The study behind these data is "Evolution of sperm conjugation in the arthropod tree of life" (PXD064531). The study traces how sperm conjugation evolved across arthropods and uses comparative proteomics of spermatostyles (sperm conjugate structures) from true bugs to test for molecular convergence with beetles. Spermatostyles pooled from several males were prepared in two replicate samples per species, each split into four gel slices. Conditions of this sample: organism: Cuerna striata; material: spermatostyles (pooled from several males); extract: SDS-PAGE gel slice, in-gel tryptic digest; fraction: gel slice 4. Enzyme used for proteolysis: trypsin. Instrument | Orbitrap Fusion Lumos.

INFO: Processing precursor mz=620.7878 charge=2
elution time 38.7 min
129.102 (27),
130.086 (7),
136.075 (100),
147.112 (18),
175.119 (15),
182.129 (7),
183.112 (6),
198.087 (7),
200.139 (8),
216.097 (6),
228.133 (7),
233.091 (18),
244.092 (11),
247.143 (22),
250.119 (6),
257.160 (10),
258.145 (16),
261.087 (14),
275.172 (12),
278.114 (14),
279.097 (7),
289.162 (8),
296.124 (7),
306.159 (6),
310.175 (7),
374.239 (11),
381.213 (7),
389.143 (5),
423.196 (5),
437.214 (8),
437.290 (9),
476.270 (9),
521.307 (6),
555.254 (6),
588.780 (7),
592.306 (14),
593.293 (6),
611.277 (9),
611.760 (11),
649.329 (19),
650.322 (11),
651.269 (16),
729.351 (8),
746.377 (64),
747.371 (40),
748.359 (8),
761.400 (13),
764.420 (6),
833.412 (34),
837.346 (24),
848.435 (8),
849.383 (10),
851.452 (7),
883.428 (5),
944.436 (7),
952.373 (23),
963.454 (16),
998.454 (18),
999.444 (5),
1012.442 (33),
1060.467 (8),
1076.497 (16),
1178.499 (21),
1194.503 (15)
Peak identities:
  147.112 y1 +K
  476.270 y4 +TEV
  761.400 y7 +GEV
  848.435 y8 +S
  963.454 y9 +D
  278.114 b2 +YN
  129.102 y1-H2O
  130.086 y1-NH3
  1060.467 y10-NH3
  261.087 b2-NH3
  250.119 a2
  136.075 immonium Y
Assignment: YNDSGEVTEVK
Confidence in the match: 99%
Calculated monoisotopic mass: 1239.5619 Da; Backbone bonds with an ion: 5 of 10; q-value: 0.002; Order taken from the database: Y1-N2, G5-V7, T8-V10
Looks chimeric with: YNQSPGPNAYK [z=2] - y2 310.175, y3 381.213, y5 592.306, y6 649.329, y7 746.377, y8 833.412